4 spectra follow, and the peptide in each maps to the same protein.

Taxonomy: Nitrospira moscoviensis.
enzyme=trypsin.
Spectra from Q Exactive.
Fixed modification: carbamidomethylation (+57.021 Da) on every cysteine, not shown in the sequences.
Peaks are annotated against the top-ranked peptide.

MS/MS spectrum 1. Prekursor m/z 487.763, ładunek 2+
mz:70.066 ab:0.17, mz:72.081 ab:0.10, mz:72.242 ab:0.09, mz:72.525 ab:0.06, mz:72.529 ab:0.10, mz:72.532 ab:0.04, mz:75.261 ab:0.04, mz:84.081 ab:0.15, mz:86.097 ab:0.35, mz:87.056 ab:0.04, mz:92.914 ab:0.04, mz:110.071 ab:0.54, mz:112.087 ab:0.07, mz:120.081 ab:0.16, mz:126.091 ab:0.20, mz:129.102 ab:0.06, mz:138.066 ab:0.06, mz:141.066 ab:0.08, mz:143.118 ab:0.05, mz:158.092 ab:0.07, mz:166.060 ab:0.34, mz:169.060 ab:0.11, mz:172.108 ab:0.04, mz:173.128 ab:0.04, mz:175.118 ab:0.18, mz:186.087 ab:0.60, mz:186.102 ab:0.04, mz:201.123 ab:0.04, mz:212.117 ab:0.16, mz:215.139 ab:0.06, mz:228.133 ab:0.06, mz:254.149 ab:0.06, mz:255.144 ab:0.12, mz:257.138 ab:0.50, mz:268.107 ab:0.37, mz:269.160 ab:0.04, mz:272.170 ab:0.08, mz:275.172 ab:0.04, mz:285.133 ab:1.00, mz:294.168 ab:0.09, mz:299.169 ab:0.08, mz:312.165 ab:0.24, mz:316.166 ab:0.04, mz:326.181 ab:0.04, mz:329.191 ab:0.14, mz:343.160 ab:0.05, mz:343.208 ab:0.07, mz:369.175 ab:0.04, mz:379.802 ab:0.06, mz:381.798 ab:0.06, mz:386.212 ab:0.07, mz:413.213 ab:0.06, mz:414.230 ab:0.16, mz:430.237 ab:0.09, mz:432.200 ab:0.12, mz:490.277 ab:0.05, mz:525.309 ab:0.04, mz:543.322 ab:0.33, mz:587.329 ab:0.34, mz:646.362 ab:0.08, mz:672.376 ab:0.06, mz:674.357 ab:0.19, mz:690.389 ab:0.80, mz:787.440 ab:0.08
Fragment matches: Imm-P at 70.07, Imm-L/I at 86.10, Imm-H at 110.07, Imm-R-17 at 112.09, Imm-F at 120.08, y1-17 at 158.09, y1 at 175.12, internal LT at 215.14, a2 at 257.14, b2 at 285.13, y3-17 at 312.17, y3 at 329.19, y4-17 at 413.21, y7^2 at 414.23, y4 at 430.24, b3 at 432.20, y5-18 at 525.31, y5 at 543.32, y6-18 at 672.38, y6 at 690.39
Assignment: FHFLTPGR
Conf.: firm

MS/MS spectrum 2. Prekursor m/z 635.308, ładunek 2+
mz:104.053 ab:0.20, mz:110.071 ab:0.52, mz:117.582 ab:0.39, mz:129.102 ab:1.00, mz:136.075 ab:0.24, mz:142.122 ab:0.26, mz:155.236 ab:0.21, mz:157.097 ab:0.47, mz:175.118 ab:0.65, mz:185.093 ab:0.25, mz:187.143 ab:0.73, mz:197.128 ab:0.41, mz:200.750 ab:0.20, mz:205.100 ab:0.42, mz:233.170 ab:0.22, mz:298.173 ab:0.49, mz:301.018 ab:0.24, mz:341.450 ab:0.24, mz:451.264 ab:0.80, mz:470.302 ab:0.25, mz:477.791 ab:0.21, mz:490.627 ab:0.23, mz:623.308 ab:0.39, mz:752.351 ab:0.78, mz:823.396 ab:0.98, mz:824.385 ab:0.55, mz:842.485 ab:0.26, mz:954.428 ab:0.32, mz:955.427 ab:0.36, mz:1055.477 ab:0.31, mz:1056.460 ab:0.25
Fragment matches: Imm-M at 104.05, Imm-Y at 136.08, y1 at 175.12, a2 at 187.14, b2-18 at 197.13, b3-18 at 298.17, y3 at 451.26, y5 at 623.31, y6 at 752.35, y7 at 823.40, y8 at 954.43, y8 M+1 at 955.43, y9 at 1055.48
Assignment: LTTMAEGDIYR
Conf.: firm

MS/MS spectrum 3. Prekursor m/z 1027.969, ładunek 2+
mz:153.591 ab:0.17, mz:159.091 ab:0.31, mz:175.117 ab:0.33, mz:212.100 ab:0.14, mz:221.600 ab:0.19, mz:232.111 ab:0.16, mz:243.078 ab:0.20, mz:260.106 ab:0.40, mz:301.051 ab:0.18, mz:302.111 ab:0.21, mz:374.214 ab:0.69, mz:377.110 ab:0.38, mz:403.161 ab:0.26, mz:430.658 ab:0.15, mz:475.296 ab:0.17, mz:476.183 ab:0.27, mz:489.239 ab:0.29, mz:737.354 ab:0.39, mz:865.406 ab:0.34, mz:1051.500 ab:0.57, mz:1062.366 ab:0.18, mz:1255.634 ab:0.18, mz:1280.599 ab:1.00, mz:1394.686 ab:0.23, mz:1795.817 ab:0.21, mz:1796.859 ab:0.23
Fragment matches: Imm-W at 159.09, y1 at 175.12, a2 at 232.11, b2 at 260.11, internal DW at 302.11, y3 at 374.21, internal CTD at 377.11, internal TDW at 403.16, b4 at 476.18, y4 at 489.24, y6 at 737.35, y7 at 865.41, y8 at 1051.50, y10 at 1280.60, y14 at 1795.82
Assignment: VCTDWITQWQTFDQAR
Conf.: firm

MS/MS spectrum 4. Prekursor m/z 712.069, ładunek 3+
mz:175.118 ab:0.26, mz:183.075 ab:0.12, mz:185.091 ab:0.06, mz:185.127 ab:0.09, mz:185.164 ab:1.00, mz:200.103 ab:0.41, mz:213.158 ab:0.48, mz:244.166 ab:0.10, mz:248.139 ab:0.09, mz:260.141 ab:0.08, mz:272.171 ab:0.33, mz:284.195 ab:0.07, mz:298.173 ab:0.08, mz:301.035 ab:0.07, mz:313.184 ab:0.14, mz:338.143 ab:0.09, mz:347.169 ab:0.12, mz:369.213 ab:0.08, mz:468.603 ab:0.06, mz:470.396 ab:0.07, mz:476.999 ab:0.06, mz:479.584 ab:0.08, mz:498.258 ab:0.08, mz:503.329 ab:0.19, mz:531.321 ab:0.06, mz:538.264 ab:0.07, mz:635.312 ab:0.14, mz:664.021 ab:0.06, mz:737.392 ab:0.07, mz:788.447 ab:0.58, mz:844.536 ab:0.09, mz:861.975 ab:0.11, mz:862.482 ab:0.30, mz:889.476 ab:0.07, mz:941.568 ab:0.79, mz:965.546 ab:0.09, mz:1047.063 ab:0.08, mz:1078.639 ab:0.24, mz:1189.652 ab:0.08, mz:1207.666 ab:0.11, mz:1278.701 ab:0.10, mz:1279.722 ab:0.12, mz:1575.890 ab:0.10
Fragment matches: y1 at 175.12, internal PS at 185.09, internal IA at 185.13, a2 at 185.16, internal AQ at 200.10, b2 at 213.16, b3 at 284.20, internal PSI at 298.17, internal IAQ at 313.18, internal AEH at 338.14, internal AQF at 347.17, internal PSIA at 369.21, y4 at 503.33, internal PSIAEH at 635.31, y14^2 at 788.45, y7 at 844.54, y15^2 at 861.98, y8 at 941.57, y9 at 1078.64, y10-18 at 1189.65, y10 at 1207.67, y11 at 1278.70, y14 at 1575.89
Assignment: VIAQFPSIAEHPLIDTVKR
Conf.: firm

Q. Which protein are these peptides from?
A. Putative Helicase (C-terminal) (NITMOv2_2415, A0A0K2GCZ6).

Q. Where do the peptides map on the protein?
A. VIAQFPSIAEHPLIDTVKR (61-79), VCTDWITQWQTFDQAR (250-265), FHFLTPGR (286-293), LTTMAEGDIYR (567-577).

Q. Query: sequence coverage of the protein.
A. Residue count: 54 covered of 619 total (9%).